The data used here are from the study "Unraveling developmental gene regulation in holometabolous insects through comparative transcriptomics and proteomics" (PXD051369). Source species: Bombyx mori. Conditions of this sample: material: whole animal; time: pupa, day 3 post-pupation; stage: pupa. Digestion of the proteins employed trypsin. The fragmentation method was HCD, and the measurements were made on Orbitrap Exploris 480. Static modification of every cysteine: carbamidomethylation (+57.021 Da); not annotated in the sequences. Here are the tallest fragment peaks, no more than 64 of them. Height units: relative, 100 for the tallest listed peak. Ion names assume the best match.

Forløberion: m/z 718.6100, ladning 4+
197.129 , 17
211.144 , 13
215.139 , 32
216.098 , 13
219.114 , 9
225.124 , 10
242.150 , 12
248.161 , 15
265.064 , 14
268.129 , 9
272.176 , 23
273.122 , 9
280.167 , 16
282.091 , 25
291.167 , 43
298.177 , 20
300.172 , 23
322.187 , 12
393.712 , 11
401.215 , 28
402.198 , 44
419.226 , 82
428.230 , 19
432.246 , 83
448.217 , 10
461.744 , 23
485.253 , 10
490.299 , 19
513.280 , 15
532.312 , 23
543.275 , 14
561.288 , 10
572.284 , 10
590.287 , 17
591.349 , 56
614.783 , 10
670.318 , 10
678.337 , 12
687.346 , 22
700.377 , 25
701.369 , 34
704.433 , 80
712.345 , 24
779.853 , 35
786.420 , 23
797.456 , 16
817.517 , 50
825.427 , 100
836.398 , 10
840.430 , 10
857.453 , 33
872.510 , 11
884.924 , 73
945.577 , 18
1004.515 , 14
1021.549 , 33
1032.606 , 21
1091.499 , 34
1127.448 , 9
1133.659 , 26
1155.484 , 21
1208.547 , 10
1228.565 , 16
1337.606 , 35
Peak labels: 242.150 int AAV | 248.161 y2 | 280.167 int PIS-H2O | 298.177 int PIS | 432.246 y4 | 448.217 b4 | 543.275 y5-H2O | 561.288 y5 | 590.287 y16+++ | 614.783 y11++ | 670.318 b7-NH3 | 678.337 int PISGWH | 687.346 b7 | 779.853 y14++ | 786.420 b8 | 836.398 y15++ | 840.430 b9-NH3 | 857.453 b9 | 884.924 y16++ | 1004.515 b10 | 1091.499 y10 | 1228.565 y11
Possible identities: {"IGYNPAAVAFVPISGWHGDNMLEPSTK": "99%"}
Mods: none | Error: +1.7 ppm | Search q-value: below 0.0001 | Residues whose order the peaks leave open: I1-N4, P5-A7, S14-W16, G18-L22, P24-S25, T26-K27